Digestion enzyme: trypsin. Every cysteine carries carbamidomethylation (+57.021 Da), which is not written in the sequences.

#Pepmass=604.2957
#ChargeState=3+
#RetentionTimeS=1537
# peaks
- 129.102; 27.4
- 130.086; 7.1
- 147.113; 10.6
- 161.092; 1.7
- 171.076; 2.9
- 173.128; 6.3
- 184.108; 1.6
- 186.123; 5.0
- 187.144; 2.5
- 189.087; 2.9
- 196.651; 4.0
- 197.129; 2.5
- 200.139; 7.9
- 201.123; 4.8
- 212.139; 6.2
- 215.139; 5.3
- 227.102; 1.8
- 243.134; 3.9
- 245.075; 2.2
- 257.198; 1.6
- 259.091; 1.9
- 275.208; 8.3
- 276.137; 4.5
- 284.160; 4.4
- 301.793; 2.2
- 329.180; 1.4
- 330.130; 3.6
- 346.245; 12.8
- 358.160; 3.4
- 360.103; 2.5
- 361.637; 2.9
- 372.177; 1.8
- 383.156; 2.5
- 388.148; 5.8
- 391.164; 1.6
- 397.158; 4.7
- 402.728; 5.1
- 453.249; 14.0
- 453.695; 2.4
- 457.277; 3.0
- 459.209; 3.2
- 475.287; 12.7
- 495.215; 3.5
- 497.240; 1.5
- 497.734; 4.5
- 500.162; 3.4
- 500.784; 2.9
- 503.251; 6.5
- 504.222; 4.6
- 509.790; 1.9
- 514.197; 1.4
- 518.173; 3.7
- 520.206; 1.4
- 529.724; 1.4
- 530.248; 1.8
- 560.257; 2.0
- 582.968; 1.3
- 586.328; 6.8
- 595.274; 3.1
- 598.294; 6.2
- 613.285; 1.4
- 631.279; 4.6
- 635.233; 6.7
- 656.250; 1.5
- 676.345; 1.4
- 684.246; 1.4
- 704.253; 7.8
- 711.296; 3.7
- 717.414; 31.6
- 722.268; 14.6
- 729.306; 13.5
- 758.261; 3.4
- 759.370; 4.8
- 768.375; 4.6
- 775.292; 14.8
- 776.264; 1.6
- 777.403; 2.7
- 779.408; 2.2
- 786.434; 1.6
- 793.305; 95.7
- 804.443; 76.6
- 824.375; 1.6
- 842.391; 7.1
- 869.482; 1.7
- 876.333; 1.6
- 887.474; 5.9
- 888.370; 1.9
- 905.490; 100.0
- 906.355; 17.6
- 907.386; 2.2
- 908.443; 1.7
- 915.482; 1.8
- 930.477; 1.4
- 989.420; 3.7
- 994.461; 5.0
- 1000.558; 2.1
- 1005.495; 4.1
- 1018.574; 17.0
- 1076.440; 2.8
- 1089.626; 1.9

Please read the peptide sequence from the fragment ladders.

A neutral mass of 1809.865 Da follows from the precursor at m/z 604.2957 with charge 3+.

Reading from the C-terminal end, the y series starts at water plus a proton (19.018):
y1 147.113: +128.095 = K
y2 275.208: +128.095 = K
y3 346.245: +71.037 = A
y4 475.287: +129.042 = E
y6 717.414: +242.127 = tentatively E + L/I, or K + N, order unknown
y7 804.443: +87.029 = S
y8 905.490: +101.047 = T
y9 1018.574: +113.084 = L/I
y10 1089.626: +71.052 = A
Step from the final y ion to the whole peptide (MH+): 721.25 = a gap (residues unknown)

Series: b; read from: N-terminus; start: a proton (1.007):
b2 276.137: +275.130 = tentatively F + Q, or K + M(+15.99), order unknown
b3 391.164: +115.027 = D
b4 520.206: +129.042 = E
b5 635.233: +115.027 = D
b6 722.268: +87.035 = S
b7 793.305: +71.037 = A

So far the sequence reads <275.130>DEDSALTS<242.127>EAKK, with masses in place of the unread parts. Any L could be I.

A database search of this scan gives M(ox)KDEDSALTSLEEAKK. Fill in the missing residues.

M(ox)K weighs 275.130, for the gap of 275.130.
LE weighs 242.127, for the gap of 242.127.
The whole peptide comes to 1809.867 Da, against 1809.865 measured.

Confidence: 0.99
Ion assignments:
- y1-H2O, 129.10
- y1-NH3, 130.09
- y1, 147.11
- TS-CO internal, 161.09
- TS-H2O internal, 171.08
- SL-CO internal, 173.13
- LT-CO internal, 187.14
- TS internal, 189.09
- LT-H2O internal, 197.13
- AK internal, 200.14
- SL internal, 201.12
- b2-CH4SO, 212.14
- LT internal, 215.14
- LE internal, 243.13
- DE internal, 245.08
- y2-H2O, 257.20
- EE internal, 259.09
- y2, 275.21
- b2, 276.14
- EAK internal, 329.18
- EEA internal, 330.13
- y3, 346.25
- DED internal, 360.10
- b6^2, 361.64
- LEE internal, 372.18
- b7-H2O^2, 388.15
- b3, 391.16
- b7^2, 397.16
- y7^2, 402.73
- y8^2, 453.25
- b8^2, 453.70
- y4-H2O, 457.28
- SLEE internal, 459.21
- y4, 475.29
- b9-H2O^2, 495.22
- y9-H2O^2, 500.78
- b9^2, 504.22
- y9^2, 509.79
- b4, 520.21
- y5-H2O, 586.33
- b11-H2O^2, 595.27
- precursor-H2O^3, 598.29
- b5, 635.23
- b6-H2O, 704.25
- y6, 717.41
- b6, 722.27
- b7-CH4SO, 729.31
- y14-H2O^2, 759.37
- y14^2, 768.38
- b7-H2O, 775.29
- y7-H2O, 786.43
- b7, 793.31
- y7, 804.44
- b15-NH3^2, 824.38
- b8-CH4SO, 842.39
- y8-H2O, 887.47
- b8-H2O, 888.37
- y8, 905.49
- b9-H2O, 989.42
- y9-H2O, 1000.56
- y9, 1018.57
- b10-H2O, 1076.44
- y10, 1089.63